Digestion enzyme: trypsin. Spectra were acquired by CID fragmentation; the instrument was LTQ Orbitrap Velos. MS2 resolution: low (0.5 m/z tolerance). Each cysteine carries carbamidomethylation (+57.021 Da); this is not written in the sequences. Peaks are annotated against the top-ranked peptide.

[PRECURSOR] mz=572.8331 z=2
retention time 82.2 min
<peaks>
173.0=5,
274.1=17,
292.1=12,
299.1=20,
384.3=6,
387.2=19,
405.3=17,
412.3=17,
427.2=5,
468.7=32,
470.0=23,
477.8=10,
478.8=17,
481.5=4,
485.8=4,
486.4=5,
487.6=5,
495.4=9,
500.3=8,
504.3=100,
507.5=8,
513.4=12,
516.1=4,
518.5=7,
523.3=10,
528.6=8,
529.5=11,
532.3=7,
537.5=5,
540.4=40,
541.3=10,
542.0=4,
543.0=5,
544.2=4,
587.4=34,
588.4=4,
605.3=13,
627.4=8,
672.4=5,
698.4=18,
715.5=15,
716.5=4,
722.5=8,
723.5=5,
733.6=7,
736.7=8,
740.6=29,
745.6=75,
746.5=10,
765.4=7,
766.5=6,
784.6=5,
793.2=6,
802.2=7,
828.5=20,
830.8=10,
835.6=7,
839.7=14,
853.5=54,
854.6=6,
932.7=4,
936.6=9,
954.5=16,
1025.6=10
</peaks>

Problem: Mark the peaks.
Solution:
173.0: y2-H2O
274.1: y3-H2O
292.1: y3
299.1: b3
384.3: a4
387.2: y4-H2O
405.3: y4
412.3: b4
500.3: y5-H2O
518.5: y5
523.3: b5-NH3
540.4: b5
541.3: b5 M+1
587.4: y6-H2O
588.4: y6-H2O M+1
605.3: y6
627.4: b6
715.5: y7-H2O
716.5: y7-H2O M+1
722.5: b7-H2O
733.6: y7
740.6: b7
828.5: y8-H2O
835.6: b8-H2O
853.5: b8
854.6: b8 M+1
936.6: b9-H2O
954.5: b9
1025.6: b10

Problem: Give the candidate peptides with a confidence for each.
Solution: LGQLQSIITAT
ID confidence: firm, 99%
Runners-up: none found

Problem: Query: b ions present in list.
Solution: b3, b4, b5, b6, b7, b8, b9 and b10.